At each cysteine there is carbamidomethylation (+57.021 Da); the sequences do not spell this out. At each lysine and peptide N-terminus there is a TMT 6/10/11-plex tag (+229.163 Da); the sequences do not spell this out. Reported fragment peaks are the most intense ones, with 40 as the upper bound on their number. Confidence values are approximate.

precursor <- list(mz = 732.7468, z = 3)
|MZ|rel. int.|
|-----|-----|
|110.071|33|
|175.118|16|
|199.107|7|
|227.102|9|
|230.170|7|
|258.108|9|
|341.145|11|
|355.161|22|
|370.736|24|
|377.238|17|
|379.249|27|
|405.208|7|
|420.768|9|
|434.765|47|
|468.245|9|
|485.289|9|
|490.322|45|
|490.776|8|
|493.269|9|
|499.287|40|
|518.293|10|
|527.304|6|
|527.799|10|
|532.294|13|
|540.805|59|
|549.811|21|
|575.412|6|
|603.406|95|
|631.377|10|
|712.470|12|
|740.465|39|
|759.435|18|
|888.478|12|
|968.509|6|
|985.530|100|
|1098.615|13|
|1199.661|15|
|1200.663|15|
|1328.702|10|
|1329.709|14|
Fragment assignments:
immonium H 110.071
y1 175.118
internal PE-CO 199.107
internal PE 227.102
whole tag 230.170
internal QE 258.108
internal PEQ 355.161
b4^2 370.736
b1 377.238
y3 405.208
b5^2 434.765
internal LPEQ 468.245
b2 490.322
b6-NH3^2 490.776
y8^2 493.269
b6^2 499.287
y4 518.293
b7-H2O^2 540.805
b7^2 549.811
a3 575.412
b3 603.406
y5 631.377
a4 712.470
b4 740.465
y6 759.435
y7 888.478
y8-NH3 968.509
y8 985.530
b7 1098.615
y10 1199.661
y10 M+1 1200.663
y11 1328.702
y11 M+1 1329.709
Ranked matches:
1. FLLHQETLPEQLLTER	secure
Modified residues: only the fixed ones
Calculated monoisotopic mass: 2195.2153 Da
Mass error: +1.5 ppm
Matched intensity: 90%
Bond coverage: 14 of 15
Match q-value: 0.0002
Source protein: Nuclear pore complex protein Nup133 (Nup133, Q8R0G9)
Residues: 1000-1015
Taxon: Mus musculus
Order taken from the database: T14-E15

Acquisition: The study covers Homo sapiens and Mus musculus. Recorded for this sample: method: TMT isobaric labelling, high pH reversed-phase fractionation, nanoLC-MS/MS DDA; fraction: fraction 3. Proteolysis was carried out with trypsin. MS2 fragmentation method: HCD.